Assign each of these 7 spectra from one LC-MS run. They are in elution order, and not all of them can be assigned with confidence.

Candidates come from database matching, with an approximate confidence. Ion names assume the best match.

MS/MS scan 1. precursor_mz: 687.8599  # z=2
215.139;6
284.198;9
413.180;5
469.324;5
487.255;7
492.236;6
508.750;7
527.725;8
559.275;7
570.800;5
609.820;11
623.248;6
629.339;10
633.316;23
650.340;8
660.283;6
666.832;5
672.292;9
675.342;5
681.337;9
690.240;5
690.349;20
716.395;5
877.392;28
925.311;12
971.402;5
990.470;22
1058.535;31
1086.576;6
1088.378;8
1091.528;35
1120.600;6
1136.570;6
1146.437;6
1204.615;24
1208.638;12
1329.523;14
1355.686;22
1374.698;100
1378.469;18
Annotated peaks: 284.20 b(3) | 570.80 b(11)-NH3++ | 633.32 y(7) | 650.34 b(13)++ | 877.39 y(9) | 990.47 y(10) | 1091.53 y(11) | 1204.62 y(12)
Candidate peptides:
* AVLTIDEKGTEAAG: 90%

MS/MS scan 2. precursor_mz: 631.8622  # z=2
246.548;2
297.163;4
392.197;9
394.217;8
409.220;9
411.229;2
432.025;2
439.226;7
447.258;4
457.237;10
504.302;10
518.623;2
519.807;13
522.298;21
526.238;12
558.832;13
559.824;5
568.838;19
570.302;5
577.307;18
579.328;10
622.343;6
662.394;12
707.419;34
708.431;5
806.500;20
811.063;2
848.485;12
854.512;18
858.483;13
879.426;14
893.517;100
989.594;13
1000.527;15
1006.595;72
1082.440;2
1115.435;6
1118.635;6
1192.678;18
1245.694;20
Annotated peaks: 392.20 y(3)-NH3 | 409.22 y(3) | 439.23 b(5)-H2O | 447.26 y(7)++ | 457.24 b(5) | 522.30 y(4) | 558.83 y(9)-H2O++ | 707.42 y(5) | 806.50 y(6) | 854.51 b(8) | 893.52 y(7) | 989.59 y(8)-NH3 | 1000.53 b(9)-NH3 | 1006.60 y(8)
Candidate peptides:
* AGQLSVK(cam)LYAR: 75%

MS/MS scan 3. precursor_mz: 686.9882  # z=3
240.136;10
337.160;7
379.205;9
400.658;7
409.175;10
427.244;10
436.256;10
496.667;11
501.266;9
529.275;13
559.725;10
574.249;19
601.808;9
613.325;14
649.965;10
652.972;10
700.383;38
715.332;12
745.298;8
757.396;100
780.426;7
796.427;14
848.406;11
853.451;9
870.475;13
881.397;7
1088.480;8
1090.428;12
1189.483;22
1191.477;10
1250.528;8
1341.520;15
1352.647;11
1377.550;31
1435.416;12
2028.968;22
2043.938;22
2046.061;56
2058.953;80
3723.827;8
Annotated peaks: none
Candidate peptides: not identified

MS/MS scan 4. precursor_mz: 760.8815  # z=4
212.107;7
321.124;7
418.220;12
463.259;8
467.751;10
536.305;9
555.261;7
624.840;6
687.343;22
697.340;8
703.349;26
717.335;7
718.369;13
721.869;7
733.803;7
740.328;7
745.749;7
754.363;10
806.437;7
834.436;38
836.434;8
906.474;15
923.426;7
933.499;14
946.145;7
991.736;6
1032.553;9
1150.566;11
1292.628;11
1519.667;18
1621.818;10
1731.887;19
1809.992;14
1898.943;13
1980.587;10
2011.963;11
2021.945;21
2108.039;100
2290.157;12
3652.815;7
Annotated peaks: 703.35 y(18)+++ | 718.37 y(6) | 806.44 a(8) | 834.44 b(8) | 933.50 b(9) | 1621.82 y(14) | 1731.89 y(15)-H2O | 2108.04 y(18)
Candidate peptides:
* YVRPGGGFVPNFQLFEKGDVN(deam)GEKEQK: 35%
* YVRPGGGFVPN(deam)FQLFEKGDVNGEKEQK: 20%

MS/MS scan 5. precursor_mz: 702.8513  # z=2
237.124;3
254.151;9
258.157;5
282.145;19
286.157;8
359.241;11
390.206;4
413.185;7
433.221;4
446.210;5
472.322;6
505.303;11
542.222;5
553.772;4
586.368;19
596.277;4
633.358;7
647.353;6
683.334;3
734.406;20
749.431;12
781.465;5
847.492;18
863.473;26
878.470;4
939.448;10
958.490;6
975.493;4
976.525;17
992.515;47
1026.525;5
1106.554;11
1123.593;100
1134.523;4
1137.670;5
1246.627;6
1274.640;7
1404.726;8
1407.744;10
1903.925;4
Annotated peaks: 359.24 y(3) | 472.32 y(4) | 586.37 y(5)
Candidate peptides:
* LPC(cam)TM(ox)EANLALR: 70%

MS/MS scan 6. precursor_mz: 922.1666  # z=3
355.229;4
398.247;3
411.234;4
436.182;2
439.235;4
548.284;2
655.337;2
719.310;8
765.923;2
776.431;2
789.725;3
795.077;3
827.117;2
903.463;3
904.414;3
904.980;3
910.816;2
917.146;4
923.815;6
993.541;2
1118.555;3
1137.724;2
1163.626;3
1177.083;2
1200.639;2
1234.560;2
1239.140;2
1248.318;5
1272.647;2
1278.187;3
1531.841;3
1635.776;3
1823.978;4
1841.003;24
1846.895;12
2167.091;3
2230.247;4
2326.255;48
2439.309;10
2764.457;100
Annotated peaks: none
Candidate peptides: unknown

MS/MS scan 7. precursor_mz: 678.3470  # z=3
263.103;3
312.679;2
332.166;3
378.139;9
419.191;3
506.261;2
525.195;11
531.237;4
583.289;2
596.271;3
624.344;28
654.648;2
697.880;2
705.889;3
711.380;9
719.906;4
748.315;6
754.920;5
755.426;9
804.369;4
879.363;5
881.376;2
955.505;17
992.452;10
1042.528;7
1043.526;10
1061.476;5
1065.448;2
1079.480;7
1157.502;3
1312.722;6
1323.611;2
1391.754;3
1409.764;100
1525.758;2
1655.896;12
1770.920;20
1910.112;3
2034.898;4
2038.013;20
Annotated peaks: 263.10 b(2) | 525.20 b(4) | 754.92 y(12)++ | 1312.72 y(10) | 1391.75 y(11)-H2O | 1409.76 y(11) | 1655.90 y(13) | 1770.92 y(14)
Candidate peptides:
* DFDFVPPVVRW(ox)LNEQR: 20%
* DFDFVPP(ox)VVRWLNEQR: 15%

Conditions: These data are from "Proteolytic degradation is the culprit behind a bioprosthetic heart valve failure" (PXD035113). The sample under study is from Homo sapiens. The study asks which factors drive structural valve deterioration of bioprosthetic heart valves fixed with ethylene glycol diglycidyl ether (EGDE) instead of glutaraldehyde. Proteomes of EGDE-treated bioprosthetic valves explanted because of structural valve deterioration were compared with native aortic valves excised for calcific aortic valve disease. enzyme=trypsin. The experiment used maXis as its mass spectrometer.